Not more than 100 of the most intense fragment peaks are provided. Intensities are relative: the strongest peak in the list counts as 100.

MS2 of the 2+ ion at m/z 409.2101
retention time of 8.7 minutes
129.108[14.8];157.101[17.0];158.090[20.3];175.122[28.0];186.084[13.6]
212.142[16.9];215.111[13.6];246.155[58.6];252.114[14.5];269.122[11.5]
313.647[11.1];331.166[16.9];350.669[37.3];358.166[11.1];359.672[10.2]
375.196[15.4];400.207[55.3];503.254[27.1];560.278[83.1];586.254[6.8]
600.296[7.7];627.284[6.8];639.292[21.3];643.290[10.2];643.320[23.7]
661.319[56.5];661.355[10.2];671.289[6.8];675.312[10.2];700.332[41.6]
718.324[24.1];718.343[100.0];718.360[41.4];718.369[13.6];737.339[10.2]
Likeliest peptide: VGTGQEAR, secure
PTMs: none | Error: -4.1 ppm | Explained intensity: 69% | Bond coverage: 7 of 7 | Residues whose order the peaks leave open: none
Peak labels: 175.122 y1; 246.155 y2; 375.196 y3; 503.254 y4; 560.278 y5; 661.319 y6; 331.166 y6++; 718.343 y7; 359.672 y7++; 643.290 b7; 158.090 y1-NH3; 358.166 y3-NH3; 643.320 y6-H2O; 700.332 y7-H2O; 350.669 y7-H2O++; 400.207 prec-H2O++

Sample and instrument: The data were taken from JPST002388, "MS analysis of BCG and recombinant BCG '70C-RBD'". Experimental condition: organism: Mycobacterium bovis BCG; medium: Sauton medium; extract: SDS-PAGE gel band, in-gel trypsin digest. The sample was digested using trypsin. Acquired on TripleTOF 5600.